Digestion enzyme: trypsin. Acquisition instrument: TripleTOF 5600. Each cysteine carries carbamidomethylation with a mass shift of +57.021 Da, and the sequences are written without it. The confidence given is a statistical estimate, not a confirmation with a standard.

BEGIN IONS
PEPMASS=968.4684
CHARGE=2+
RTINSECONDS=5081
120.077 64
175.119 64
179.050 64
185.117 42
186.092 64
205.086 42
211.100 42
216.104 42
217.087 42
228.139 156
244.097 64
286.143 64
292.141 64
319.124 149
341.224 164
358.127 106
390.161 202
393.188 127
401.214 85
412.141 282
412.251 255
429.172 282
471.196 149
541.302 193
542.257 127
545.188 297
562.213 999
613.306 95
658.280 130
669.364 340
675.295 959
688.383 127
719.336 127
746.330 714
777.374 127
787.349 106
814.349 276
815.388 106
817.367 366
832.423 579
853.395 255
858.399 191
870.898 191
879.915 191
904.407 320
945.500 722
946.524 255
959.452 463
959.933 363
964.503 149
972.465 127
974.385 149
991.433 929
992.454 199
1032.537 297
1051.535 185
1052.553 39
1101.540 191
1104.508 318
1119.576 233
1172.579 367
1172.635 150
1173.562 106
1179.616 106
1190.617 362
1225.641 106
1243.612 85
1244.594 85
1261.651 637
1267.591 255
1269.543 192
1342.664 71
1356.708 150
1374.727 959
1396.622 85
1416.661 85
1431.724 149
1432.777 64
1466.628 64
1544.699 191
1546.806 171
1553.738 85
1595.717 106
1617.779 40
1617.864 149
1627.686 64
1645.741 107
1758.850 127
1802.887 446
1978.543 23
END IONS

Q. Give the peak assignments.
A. y(2) +AD 205.086; y(3) +N 319.124; y(4) +A 390.161; y(6) +GD 562.213; y(7) +L 675.295; y(8) +A 746.330; y(9) +A 817.367; y(10) +S 904.407; y(11) +S 991.433; y(12) +L 1104.508; y(13) +Y 1267.591; y(16) +AEQ 1595.717; b(2) +VQ 228.139; b(3) +L 341.224; b(4) +A 412.251; b(5) +E 541.302; b(6) +Q 669.364; b(7) +Y 832.423; b(8) +L 945.500; b(9) +S 1032.537; b(10) +S 1119.576; b(11) +A 1190.617; b(12) +A 1261.651; b(13) +L 1374.727; b(14) +G 1431.724; b(18) 1802.887; y(6)-NH3 545.188; y(7)-NH3 658.280; b(7)-NH3 815.388; b(10)-H2O 1101.540; b(11)-H2O 1172.579; b(11)-NH3 1173.562; b(12)-H2O 1243.612; b(12)-NH3 1244.594; b(13)-H2O 1356.708; precursor-H2O++ 959.452

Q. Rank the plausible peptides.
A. VQLAEQYLSSAALGDANAD (0.99)

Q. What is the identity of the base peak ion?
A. m/z 562.213: y(6), the last 6 residues (GDANAD), charge 1+.